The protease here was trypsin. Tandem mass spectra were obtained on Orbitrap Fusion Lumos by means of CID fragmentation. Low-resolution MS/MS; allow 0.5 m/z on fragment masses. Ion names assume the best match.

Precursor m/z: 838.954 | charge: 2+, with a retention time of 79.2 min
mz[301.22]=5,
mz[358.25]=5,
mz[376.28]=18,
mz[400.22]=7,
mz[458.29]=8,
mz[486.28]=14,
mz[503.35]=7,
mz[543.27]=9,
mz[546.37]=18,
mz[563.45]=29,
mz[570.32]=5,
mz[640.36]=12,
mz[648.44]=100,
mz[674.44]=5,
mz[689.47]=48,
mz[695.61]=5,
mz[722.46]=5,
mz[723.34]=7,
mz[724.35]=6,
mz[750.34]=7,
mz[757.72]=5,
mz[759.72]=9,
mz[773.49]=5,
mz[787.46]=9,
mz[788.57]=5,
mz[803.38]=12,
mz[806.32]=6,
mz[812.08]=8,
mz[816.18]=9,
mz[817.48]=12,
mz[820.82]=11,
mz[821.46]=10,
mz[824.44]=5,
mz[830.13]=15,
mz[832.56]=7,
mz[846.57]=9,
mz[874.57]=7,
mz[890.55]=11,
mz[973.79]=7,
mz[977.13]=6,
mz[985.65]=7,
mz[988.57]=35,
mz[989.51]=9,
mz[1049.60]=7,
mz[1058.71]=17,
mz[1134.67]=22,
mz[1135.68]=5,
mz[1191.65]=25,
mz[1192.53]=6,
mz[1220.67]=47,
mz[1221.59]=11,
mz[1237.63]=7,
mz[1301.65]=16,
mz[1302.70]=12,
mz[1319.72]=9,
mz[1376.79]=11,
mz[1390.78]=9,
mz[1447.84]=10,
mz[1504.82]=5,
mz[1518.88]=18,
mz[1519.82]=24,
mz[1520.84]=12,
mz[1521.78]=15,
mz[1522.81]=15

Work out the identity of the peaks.
376.28: y1 +K(tmt)
689.47: y4 +PSE
803.38: y5 +N
890.55: y6 +S
1134.67: y8 +PF
1191.65: y9 +G
1319.72: y10 +Q
1376.79: y11 +G
301.22: b1 +(tmt)-A
486.28: b3 +GQ
543.27: b4 +G
640.36: b5 +P
787.46: b6 +F
874.57: b7 +S
988.57: b8 +N
1301.65: b11 +PSE
458.29: a3
830.13: precursor-18^2
788.57: b6 iso1
989.51: b8 iso1
1135.68: y8 iso1
1192.53: y9 iso1

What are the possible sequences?
(tmt)-AGQGPFSNPSEK(tmt) (99%)

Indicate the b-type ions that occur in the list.
b1, b3, b4, b5, b6, b7, b8 and b11.